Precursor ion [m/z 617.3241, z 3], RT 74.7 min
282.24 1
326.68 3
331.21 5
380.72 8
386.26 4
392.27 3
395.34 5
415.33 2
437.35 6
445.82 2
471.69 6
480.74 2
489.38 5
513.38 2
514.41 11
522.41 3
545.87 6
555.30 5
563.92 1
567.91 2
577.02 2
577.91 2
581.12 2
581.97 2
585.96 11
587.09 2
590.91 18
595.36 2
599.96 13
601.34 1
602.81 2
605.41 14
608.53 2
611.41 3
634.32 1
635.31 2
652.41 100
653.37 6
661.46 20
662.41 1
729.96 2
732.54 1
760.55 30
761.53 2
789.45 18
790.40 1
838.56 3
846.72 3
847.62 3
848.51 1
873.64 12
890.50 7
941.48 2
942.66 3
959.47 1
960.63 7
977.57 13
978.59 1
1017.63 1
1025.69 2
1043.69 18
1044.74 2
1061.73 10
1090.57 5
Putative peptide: [TMT6plex]-GQVFVLSTHPYGC[Carbamidomethyl]R
Est. probability: 99%
Other possibilities: none close
Share of listed intensity explained: 77%; Bonds covered: 10 of 13; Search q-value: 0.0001; Species: Homo sapiens; Measured neutral mass: 1848.950 Da
Ions assigned: b5^2+ 380.72; y3 392.27; y6^2+ 395.34; y7^2+ 445.82; y8^2+ 489.38; b3 514.41; y9^2+ 545.87; y4 555.30; b9-18^2+ 590.91; b9^2+ 599.96; y5 652.41; y5 13C 653.37; b4 661.46; b4 13C 662.41; b5 760.55; b5 13C 761.53; y6 789.45; y6 13C 790.40; b13^2+ 838.56; b6 873.64; y7 890.50; b7-18 942.66; b7 960.63; y8 977.57; y8 13C 978.59; b8-18 1043.69; b8-18 13C 1044.74; b8 1061.73; y9 1090.57

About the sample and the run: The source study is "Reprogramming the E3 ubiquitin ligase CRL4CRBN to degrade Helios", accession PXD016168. Organism: Homo sapiens. Sample conditions: run type: fraction series; strain: Jurkat; material: cells; health: T-cell acute lymphoblastic leukemia cell line; time: 4 hours; tmt channels: vehicle (DMSO) x3, ALV1 1 µM, ALV2 1 µM; fraction: 17. Proteins were proteolysed with trypsin. Acquired on Orbitrap Fusion Lumos with CID. Expect fragment mass errors of up to 0.5 m/z.